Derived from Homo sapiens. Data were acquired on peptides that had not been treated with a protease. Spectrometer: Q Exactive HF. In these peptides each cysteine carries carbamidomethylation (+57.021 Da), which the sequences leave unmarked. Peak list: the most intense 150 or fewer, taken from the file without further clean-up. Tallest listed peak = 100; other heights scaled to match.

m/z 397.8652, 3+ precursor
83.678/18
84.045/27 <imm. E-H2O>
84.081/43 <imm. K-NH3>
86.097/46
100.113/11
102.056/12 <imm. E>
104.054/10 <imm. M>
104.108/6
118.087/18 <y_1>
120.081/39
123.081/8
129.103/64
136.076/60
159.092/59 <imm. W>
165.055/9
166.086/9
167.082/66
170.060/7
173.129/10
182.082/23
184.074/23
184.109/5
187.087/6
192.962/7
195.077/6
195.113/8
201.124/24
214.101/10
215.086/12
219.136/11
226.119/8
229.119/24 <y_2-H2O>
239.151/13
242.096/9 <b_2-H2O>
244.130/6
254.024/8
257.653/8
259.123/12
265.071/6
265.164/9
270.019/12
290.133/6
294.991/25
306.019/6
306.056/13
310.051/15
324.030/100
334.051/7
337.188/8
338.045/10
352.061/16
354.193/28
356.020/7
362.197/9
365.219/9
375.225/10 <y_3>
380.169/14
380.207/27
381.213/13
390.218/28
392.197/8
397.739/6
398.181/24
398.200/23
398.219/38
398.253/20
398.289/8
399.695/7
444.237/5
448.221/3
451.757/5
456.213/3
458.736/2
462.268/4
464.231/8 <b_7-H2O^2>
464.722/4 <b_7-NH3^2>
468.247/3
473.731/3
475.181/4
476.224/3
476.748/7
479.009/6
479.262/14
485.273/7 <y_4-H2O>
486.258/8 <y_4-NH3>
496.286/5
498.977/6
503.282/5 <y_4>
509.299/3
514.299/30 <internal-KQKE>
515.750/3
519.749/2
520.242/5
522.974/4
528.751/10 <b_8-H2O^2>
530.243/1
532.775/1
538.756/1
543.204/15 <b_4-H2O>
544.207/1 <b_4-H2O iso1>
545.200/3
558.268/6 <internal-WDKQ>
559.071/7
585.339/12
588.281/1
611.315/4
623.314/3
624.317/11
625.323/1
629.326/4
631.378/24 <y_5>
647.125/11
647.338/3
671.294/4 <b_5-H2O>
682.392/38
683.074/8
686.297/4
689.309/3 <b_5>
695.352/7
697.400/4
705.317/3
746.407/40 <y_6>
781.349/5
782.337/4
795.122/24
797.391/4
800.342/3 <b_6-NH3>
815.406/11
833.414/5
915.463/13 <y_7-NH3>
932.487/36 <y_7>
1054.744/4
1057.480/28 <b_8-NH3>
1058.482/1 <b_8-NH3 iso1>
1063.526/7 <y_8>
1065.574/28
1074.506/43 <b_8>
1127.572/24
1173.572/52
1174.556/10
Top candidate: QMWDKQKEV (99%)
Elemental formula: C52H82N14O16S; Calculated mass: 1190.5754 Da; Precursor mass error: -1.4 ppm; Backbone bonds with an ion: 7 of 8; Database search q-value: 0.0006; Taxon: Homo sapiens; Residues the ladder does not order: K7-E8